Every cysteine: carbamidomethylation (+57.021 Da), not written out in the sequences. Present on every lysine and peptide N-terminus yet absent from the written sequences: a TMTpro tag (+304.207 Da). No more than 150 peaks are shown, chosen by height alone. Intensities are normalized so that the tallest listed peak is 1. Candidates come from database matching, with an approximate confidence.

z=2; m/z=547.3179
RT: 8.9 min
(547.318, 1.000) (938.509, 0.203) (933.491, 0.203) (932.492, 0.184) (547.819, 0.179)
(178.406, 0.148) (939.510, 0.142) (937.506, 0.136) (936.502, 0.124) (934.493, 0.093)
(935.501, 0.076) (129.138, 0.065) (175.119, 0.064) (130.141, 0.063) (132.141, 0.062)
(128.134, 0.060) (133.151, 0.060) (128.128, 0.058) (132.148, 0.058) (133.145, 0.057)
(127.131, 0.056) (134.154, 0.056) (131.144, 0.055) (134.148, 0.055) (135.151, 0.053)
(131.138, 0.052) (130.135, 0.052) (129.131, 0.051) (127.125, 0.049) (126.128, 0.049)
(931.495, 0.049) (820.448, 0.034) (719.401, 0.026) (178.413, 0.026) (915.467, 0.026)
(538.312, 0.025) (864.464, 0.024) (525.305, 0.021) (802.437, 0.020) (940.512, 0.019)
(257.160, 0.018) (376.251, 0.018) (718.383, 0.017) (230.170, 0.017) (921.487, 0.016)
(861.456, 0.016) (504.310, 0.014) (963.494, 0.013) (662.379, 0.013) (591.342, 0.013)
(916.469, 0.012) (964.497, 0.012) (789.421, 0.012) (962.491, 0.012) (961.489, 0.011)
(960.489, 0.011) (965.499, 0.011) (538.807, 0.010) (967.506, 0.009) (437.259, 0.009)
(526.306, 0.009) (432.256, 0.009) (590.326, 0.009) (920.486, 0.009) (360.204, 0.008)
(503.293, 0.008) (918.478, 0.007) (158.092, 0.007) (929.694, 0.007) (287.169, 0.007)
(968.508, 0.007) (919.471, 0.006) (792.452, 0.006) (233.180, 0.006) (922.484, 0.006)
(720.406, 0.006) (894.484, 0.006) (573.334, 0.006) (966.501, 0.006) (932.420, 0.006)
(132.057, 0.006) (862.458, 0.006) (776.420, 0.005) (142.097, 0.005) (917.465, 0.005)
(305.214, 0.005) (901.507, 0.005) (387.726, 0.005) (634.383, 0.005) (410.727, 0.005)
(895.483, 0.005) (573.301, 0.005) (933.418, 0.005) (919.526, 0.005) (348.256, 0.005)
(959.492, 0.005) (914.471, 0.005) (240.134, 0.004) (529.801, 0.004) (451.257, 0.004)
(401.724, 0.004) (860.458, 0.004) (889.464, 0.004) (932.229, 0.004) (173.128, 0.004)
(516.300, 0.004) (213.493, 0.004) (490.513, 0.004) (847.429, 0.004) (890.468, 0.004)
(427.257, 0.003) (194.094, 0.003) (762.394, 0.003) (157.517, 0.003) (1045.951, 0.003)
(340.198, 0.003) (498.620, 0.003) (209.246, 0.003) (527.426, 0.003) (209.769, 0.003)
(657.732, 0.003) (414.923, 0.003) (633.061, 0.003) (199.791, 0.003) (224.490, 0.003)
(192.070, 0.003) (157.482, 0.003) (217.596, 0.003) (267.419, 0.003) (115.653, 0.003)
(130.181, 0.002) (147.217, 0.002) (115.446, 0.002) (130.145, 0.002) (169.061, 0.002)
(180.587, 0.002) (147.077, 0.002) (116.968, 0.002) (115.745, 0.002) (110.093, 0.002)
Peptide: AQSAGTVR 0.99
Mods: only the fixed ones
Elemental formula: C39[13C]7H81N13[15N]2O15
Precursor error: +0.0 ppm
Share of listed intensity explained: 57%
Bonds covered: 7 of 7
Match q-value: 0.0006
From protein: Calpastatin (CAST, P20810)
Position in protein: 262-269
Organism: Homo sapiens
Neutral mass: 1092.621 Da
Order not fixed by the main ion series: none
Fragment ions:
- 126.128: reporter ion
- 127.125: reporter ion
- 127.131: reporter ion
- 128.128: reporter ion
- 128.134: reporter ion
- 129.131: reporter ion
- 129.138: reporter ion
- 130.135: reporter ion
- 130.141: reporter ion
- 130.145: reporter ion
- 131.138: reporter ion
- 131.144: reporter ion
- 132.141: reporter ion
- 132.148: reporter ion
- 133.145: reporter ion
- 133.151: reporter ion
- 134.148: reporter ion
- 134.154: reporter ion
- 135.151: reporter ion
- 158.092: y1-NH3
- 175.119: y1
- 257.160: y2-NH3
- 305.214: intact tag
- 348.256: a1
- 376.251: b1
- 432.256: y4
- 503.293: y5
- 504.310: b2
- 538.312: prec-H2O++
- 538.807: prec-NH3++
- 547.318: prec++
- 547.819: prec++ M+1
- 573.301: y6-NH3
- 573.334: b3-H2O
- 590.326: y6
- 591.342: b3
- 634.383: a4
- 662.379: b4
- 718.383: y7
- 719.401: b5
- 720.406: b5 M+1
- 792.452: a6
- 802.437: b6-H2O
- 820.448: b6
- 901.507: b7-H2O

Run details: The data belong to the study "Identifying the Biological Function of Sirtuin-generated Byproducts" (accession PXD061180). The sample is from Homo sapiens. Conditions of this sample: strain: HCT116; material: cell lysate; extract: soluble fraction after 48-58 °C heat gradient; multiplexed treatments: water control, O-acetyl-ADP-ribose, ADP-ribose, nicotinamide, NAD, AMP (1 mM each). Protease for the digest: trypsin. Spectra from Orbitrap Fusion Lumos, fragmentation method HCD.